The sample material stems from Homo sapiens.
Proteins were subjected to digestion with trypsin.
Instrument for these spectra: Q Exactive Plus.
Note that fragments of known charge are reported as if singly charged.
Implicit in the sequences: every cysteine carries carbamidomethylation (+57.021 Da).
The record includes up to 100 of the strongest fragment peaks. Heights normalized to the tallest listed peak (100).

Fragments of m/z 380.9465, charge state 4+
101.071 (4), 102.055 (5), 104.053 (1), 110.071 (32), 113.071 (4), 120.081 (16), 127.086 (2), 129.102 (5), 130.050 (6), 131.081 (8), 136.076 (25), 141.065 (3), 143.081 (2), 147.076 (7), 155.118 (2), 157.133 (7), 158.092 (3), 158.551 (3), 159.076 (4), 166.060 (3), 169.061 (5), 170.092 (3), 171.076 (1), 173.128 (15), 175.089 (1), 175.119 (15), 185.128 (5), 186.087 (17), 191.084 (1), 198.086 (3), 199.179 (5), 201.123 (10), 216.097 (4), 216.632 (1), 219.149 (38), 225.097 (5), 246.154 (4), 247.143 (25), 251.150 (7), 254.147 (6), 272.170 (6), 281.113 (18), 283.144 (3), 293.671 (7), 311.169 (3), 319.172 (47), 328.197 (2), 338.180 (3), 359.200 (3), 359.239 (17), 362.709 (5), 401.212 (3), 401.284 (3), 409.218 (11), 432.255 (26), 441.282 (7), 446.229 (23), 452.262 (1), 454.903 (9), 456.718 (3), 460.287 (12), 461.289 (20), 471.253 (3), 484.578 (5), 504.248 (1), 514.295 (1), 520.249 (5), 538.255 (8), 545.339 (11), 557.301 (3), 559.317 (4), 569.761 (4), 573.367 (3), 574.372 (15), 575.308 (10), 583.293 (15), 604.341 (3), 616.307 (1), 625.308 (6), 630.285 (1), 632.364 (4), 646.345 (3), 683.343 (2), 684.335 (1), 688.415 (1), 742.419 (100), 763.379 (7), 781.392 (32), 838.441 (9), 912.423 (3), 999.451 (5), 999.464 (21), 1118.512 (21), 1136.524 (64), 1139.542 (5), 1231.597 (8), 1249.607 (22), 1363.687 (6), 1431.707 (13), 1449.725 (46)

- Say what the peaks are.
  175.12 → y1
272.17 → y2
359.20 → y3
446.23 → y4
583.29 → y5
684.34 → y6
781.39 → y7
912.42 → y8
456.72 → y8²⁺
999.46 → y9
1136.52 → y10
454.90 → y12³⁺
1449.73 → y13
159.08 → b2
1249.61 → b12
625.31 → b12²⁺
158.09 → y1-NH3
283.14 → y5-H2O²⁺
763.38 → y7-H2O
1118.51 → y10-H2O
1431.71 → y13-H2O
141.07 → b2-H2O
254.15 → b3-H2O
1231.60 → b12-H2O
616.31 → b12-H2O²⁺
131.08 → a2
338.18 → int(LHS)
104.05 → Imm-M
110.07 → Imm-H

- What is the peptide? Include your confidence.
  ASLLHSMPTHSSPR (99%)

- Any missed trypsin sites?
  No missed cleavages.

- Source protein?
  CLIP-associating protein 2 (CLASP2, O75122), residues 1002 to 1015.

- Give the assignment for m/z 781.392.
  The ion y7 accounts for m/z 781.392: the last 7 residues (PTHSSPR), charge 1+.